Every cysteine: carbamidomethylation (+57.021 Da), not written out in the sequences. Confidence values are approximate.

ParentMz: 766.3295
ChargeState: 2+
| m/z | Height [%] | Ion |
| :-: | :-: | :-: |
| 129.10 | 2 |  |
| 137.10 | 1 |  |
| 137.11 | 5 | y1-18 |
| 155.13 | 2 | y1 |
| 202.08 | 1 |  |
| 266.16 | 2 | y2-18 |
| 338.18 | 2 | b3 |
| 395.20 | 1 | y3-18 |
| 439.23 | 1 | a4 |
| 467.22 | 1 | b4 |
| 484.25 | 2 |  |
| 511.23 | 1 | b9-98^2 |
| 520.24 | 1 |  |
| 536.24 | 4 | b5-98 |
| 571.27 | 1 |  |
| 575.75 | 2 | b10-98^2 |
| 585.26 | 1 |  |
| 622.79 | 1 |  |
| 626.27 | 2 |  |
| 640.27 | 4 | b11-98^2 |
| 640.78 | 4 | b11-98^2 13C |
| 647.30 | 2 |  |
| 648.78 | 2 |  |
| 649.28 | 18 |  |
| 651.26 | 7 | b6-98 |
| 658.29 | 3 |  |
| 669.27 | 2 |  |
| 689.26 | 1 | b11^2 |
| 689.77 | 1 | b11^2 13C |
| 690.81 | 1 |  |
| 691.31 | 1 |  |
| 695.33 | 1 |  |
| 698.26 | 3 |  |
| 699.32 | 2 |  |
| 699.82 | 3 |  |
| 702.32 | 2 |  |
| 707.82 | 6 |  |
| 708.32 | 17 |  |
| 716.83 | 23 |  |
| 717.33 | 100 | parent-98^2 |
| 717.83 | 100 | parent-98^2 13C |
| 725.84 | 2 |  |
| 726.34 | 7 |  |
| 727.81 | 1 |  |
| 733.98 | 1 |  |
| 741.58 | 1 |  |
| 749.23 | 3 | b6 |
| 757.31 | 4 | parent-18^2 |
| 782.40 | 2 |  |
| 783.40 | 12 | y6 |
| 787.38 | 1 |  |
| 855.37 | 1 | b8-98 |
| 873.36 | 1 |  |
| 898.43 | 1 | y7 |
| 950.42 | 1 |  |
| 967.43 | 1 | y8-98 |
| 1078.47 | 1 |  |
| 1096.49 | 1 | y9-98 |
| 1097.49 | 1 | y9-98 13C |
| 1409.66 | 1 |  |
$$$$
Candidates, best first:
1. GNR(+10.01)ES(+79.97)DGFR(+10.01)EEK(+8.01) | 99%
Modifications: a heavy SILAC label on R3, phosphorylation on S5, a heavy SILAC label on R9 and a heavy SILAC label on K12
Matched intensity: 69%
Bond coverage: 5 of 11
Protein match: Bcl-2-associated transcription factor 1 (BCLAF1, Q9NYF8)
Organism: Homo sapiens
Residues the ladder does not order: G1-R3, G7-E11

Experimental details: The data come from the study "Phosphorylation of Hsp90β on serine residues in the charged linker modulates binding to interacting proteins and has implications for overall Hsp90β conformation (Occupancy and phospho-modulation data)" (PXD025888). Species sampled: Homo sapiens. Measured on Orbitrap Fusion.